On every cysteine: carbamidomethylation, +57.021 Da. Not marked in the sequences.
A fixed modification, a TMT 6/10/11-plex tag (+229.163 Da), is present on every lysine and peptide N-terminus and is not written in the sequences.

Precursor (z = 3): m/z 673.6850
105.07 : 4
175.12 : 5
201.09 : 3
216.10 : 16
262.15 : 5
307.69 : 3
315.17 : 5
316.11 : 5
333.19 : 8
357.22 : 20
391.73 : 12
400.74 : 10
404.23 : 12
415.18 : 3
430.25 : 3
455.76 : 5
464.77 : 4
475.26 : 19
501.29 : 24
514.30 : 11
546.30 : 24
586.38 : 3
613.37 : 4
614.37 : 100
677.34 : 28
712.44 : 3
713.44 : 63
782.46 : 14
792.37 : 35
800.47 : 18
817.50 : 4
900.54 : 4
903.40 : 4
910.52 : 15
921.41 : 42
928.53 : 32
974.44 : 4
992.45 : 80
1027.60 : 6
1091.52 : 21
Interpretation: EAALVSQVAEDMAAAASR 0.99
Modifications: only the fixed ones
Calculated mass: 2018.0305 Da
Matched intensity: 88%
Source protein: Acyl-coenzyme A oxidase (CHLRE_16g687350v5, A0A2K3CUM5)
Residues: 484-501
Taxon: Chlamydomonas reinhardtii
Order taken from the database: E1-A2
Peak assignments: 614.37 -> b4; 992.45 -> y10; 713.44 -> b5; 921.41 -> y9; 792.37 -> y8; 928.53 -> b7; 677.34 -> y7; 501.29 -> b3; 546.30 -> y6; 1091.52 -> y11; 475.26 -> y5; 800.47 -> b6; 216.10 -> SQ internal; 910.52 -> b7-H2O; 782.46 -> b6-H2O; 404.23 -> y4; 333.19 -> y3; 1027.60 -> b8; 315.17 -> VSQ internal; 262.15 -> y2; 175.12 -> y1; 316.11 -> AED internal; 903.40 -> y9-H2O; 974.44 -> y10-H2O; 900.54 -> a7; 586.38 -> a4; 430.25 -> b2; 201.09 -> AE internal; 415.18 -> VAED internal

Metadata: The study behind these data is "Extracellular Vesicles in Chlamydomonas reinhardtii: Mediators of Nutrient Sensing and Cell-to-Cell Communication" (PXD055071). The specimen is from Chlamydomonas reinhardtii. Recorded for this sample: material: extracellular vesicles from culture medium. Enzyme used for proteolysis: trypsin. Note that the data were acquired on Orbitrap Fusion with HCD fragmentation.